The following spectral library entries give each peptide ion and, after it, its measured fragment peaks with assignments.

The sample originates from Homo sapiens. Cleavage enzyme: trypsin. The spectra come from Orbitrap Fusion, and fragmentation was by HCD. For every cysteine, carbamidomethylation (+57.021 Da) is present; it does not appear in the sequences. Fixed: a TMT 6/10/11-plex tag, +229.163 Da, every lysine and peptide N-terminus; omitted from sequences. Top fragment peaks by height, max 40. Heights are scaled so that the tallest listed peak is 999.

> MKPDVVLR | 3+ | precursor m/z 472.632
110.07	80
116.07	38
158.09	77 "y1-NH3"
173.46	74
175.12	491 "y1"
230.17	289 "cleaved tag"
234.15	39
248.18	93
271.18	84 "y2-NH3"
333.22	48 "a1"
345.74	111
358.23	38
359.74	126 "b2++"
361.21	63 "b1"
376.28	48
465.28	65
465.78	820 "b4++"
486.34	387 "y4"
515.31	408 "b5++"
528.34	87 "y7++"
550.85	108
561.34	37
564.35	68
564.85	433 "b6++"
593.86	123
620.87	56
621.39	149 "b7++"
629.38	520
629.88	999
643.88	36
644.38	38
698.42	201 "y6"
772.42	37
773.42	76
775.43	46
791.47	40
1099.63	71
1101.63	134
1105.65	52
1107.64	46
Posterior probability: 0.99

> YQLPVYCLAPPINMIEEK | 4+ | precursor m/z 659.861
120.08	403
136.08	268 "immonium Y"
149.54	176
149.54	146
149.55	531
149.56	159
149.56	173
149.57	126
173.46	326
201.09	161
230.17	182 "cleaved tag"
355.69	175
366.22	171
376.28	439 "y1"
420.24	188
422.24	171 "PPIN internal"
489.27	205
489.77	256
505.32	250 "y2"
521.29	183 "b2"
553.28	129 "PPINM internal"
586.34	126
634.37	999
650.36	606 "y9++"
699.42	161
710.36	165
747.45	220 "y4"
809.44	384
830.50	604 "b5"
857.49	376
939.47	155
940.47	215
970.58	205
992.52	146 "y6"
993.56	242 "b6"
1062.58	151
1099.62	153
1196.61	193
1197.61	219
1337.71	251 "b9"
Posterior probability: 0.99